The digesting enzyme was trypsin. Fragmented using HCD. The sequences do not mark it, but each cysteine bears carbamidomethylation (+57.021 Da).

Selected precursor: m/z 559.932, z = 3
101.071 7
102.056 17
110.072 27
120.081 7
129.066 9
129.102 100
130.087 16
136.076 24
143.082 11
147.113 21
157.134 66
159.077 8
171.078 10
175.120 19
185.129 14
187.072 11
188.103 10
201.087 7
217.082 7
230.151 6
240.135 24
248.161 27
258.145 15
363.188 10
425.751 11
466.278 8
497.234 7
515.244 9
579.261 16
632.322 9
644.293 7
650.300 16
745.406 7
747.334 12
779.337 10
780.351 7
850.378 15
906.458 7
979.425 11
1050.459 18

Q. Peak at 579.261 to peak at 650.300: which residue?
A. Difference 71.039, in line with alanine (A) (residue mass 71.037).

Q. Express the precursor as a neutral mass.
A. It comes to 1676.774 Da, via (m/z − 1.00728) × 3.

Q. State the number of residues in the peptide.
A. Peptide length = 16 residues.

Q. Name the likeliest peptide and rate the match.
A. ALGEEKAEAEASEDTK
Certainty: very strong, 99%

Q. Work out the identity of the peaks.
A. y(1) at 147.11; y(2) at 248.16; y(3) at 363.19; y(5) at 579.26; y(6) at 650.30; y(7) at 779.34; y(8) at 850.38; y(9) at 979.43; y(10) at 1050.46; y(14)²⁺ at 747.33; b(2) at 185.13; y(1)-H2O at 129.10; y(1)-NH3 at 130.09; y(2)-H2O at 230.15; a(2) at 157.13; int(AS) at 159.08; int(GE) at 187.07; int(AE) at 201.09; int(SE) at 217.08; int(EK-H2O) at 240.14; int(EK) at 258.15; E immonium at 102.06

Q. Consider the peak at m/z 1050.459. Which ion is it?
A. The m/z 1050.459 peak is y(10), meaning the last 10 residues (AEAEASEDTK), charge 1+.

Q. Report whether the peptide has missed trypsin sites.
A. 1, after K6.